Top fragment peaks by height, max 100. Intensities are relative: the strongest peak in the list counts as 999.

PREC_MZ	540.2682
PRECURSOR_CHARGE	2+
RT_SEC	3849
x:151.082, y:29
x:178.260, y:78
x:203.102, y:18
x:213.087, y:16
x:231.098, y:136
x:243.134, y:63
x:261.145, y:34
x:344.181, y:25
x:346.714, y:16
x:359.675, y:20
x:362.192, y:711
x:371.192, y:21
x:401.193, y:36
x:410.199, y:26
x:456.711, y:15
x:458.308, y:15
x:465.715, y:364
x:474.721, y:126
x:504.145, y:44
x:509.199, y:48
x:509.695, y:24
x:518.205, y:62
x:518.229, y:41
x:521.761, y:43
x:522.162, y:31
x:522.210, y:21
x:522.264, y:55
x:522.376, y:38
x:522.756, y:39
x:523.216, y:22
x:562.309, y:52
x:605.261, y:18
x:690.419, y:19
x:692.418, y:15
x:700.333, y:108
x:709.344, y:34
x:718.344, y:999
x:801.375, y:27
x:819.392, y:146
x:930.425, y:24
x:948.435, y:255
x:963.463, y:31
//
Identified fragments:
m/z 203.102: internal TE-28
m/z 213.087: internal TE-18
m/z 231.098: internal TE
m/z 243.134: y2-18
m/z 261.145: y2
m/z 344.181: y3-18
m/z 362.192: y3
m/z 371.192: b3
m/z 518.229: b4
m/z 562.309: y5
m/z 605.261: b5
m/z 700.333: b6-18
m/z 709.344: y6
m/z 718.344: b6
m/z 801.375: b7-18
m/z 819.392: b7
m/z 930.425: b8-18
m/z 948.435: b8
Putative peptide: QEIM[Oxidation]SITEL [0.99]
Mods: oxidation on M4
Intensity explained: 69%
Bonds covered: 6 of 8
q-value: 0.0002
Observed mass: 1078.522 Da
Order taken from the database: Q1-I3

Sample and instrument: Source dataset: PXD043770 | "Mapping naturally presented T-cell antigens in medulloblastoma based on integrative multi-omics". The sample under study is from Homo sapiens. The analysis was done without digesting the sample with a protease. Data were collected with CID fragmentation on Orbitrap Fusion Lumos.